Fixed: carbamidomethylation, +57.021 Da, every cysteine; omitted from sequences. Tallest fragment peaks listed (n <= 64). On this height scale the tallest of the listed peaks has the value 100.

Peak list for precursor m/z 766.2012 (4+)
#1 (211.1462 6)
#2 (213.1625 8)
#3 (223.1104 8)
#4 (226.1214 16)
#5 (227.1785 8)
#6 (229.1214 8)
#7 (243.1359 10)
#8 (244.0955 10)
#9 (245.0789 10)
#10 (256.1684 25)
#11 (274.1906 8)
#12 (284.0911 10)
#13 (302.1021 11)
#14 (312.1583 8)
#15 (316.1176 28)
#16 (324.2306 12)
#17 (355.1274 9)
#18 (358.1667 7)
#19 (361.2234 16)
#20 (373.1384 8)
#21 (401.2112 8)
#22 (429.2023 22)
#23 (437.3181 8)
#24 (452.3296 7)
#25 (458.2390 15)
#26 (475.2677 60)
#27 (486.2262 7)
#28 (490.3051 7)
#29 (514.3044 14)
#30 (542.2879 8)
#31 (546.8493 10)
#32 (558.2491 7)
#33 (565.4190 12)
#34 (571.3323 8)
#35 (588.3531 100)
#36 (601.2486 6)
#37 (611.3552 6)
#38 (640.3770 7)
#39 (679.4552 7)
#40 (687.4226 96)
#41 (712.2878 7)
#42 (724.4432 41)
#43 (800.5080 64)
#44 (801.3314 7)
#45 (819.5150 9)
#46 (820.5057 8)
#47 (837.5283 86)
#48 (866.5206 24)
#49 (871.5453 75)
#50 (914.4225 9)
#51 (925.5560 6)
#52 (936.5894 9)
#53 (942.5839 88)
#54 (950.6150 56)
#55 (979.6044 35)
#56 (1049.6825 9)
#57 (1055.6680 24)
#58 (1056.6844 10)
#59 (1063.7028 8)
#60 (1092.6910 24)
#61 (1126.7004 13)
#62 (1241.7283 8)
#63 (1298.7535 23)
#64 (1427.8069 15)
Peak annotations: no ion series assigned
Candidate: unidentified
Measured neutral mass: 3060.776 Da

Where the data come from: Sample origin: Borreliella burgdorferi. Cultured spirochetes; membrane proteins enriched by surface biotinylation, total proteome fractionated by high pH reversed-phase chromatography; tryptic digests analysed by LC-MS/MS (Q Exactive and other instruments).